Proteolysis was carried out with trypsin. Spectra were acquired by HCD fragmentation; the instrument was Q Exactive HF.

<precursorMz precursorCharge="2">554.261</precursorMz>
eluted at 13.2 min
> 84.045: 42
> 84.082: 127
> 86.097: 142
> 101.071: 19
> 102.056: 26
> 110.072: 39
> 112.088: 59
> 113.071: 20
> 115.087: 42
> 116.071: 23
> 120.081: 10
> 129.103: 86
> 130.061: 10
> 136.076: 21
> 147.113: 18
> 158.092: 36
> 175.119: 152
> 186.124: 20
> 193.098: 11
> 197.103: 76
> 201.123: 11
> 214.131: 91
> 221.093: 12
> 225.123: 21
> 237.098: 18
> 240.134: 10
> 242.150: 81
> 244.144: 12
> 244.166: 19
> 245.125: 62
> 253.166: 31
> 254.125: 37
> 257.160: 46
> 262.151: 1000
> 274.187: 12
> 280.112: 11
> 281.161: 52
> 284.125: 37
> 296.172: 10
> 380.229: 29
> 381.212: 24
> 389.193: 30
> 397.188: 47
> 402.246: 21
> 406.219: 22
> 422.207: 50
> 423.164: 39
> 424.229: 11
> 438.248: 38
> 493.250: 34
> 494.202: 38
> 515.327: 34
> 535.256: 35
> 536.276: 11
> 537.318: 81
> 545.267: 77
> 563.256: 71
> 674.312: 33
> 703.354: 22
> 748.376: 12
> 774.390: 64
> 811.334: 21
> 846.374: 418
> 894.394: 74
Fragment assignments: {"immonium E-H2O": 84.045, "immonium E": 102.056, "immonium R-NH3": 112.088, "immonium Y": 136.076, "y1-NH3": 158.092, "y1": 175.119, "internal GY-CO": 193.098, "b2-NH3": 197.103, "b2": 214.131, "internal GY": 221.093, "y2-H2O": 244.144, "y2-NH3": 245.125, "b3-NH3": 254.125, "y2": 262.151, "internal PAD": 284.125, "y5": 545.267, "b5": 563.256, "y6": 674.312, "b8": 846.374, "y8": 894.394}
Peptide matches:
  GRGYEPADSR, 95%
Chemical formula: C45H70N16O17; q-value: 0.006; Stretches of unproven order: G1-R2, G3-Y4, P6-D8